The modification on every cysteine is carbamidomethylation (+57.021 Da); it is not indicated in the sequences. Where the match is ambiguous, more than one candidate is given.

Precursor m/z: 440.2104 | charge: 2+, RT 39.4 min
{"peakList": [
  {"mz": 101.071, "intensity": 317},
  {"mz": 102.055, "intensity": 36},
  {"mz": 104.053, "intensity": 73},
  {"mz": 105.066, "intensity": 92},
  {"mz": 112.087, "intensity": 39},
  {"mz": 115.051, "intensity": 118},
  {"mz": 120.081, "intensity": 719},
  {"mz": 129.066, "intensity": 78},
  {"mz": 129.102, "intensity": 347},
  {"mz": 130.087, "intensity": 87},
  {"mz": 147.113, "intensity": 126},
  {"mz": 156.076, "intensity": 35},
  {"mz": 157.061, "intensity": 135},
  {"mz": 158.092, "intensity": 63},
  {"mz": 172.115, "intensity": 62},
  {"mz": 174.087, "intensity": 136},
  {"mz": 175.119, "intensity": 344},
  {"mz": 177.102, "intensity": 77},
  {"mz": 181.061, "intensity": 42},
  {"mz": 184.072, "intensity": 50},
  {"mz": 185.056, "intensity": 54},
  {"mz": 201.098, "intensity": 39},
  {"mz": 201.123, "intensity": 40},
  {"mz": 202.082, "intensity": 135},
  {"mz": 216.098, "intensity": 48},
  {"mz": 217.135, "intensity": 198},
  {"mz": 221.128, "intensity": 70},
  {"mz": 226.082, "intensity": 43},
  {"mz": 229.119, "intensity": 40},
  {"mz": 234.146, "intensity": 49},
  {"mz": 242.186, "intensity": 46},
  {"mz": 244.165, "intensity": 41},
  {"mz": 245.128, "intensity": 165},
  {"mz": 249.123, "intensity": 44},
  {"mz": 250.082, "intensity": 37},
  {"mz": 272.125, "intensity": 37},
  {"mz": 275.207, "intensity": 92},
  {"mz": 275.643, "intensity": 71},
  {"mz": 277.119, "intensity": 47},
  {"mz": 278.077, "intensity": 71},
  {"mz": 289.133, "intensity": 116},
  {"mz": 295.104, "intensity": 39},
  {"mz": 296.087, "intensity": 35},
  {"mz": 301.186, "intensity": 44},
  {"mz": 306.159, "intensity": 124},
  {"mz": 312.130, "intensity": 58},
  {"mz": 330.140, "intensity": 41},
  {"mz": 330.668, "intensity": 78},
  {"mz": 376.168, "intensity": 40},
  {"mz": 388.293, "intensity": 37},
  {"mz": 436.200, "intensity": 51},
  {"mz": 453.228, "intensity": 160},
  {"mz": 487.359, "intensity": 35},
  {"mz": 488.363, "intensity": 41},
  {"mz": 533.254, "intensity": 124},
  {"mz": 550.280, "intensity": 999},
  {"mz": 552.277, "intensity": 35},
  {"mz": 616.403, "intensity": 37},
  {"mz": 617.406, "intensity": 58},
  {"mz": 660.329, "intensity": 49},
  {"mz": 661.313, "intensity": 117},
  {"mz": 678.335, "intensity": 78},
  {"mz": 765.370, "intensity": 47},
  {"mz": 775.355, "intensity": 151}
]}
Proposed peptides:
  NSQPFMR - 99%
Calculated mass: 878.4069 Da
Precursor mass error: -0.7 ppm
Intensity explained: 63%
Bonds covered: 6 of 6
Neutral mass: 878.406 Da
Specificity: one end was not made by the enzyme
Marked peaks: 175.119 (y1), 306.159 (y2), 453.228 (y3), 550.280 (y4), 275.643 (y4++), 678.335 (y5), 765.370 (y6), 202.082 (b2), 330.140 (b3), 158.092 (y1-NH3), 289.133 (y2-NH3), 436.200 (y3-NH3), 533.254 (y4-NH3), 661.313 (y5-NH3), 184.072 (b2-H2O), 185.056 (b2-NH3), 312.130 (b3-H2O), 174.087 (a2), 216.098 (internal-SQ), 217.135 (internal-PF-CO), 245.128 (internal-PF), 376.168 (internal-PFM), 101.071 (immonium Q), 104.053 (immonium M), 112.087 (immonium R-NH3), 120.081 (immonium F)

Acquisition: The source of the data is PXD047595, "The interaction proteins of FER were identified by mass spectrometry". Taxonomy: Arabidopsis thaliana. The protease here was trypsin. Instrument = Q Exactive Plus; fragmentation = HCD.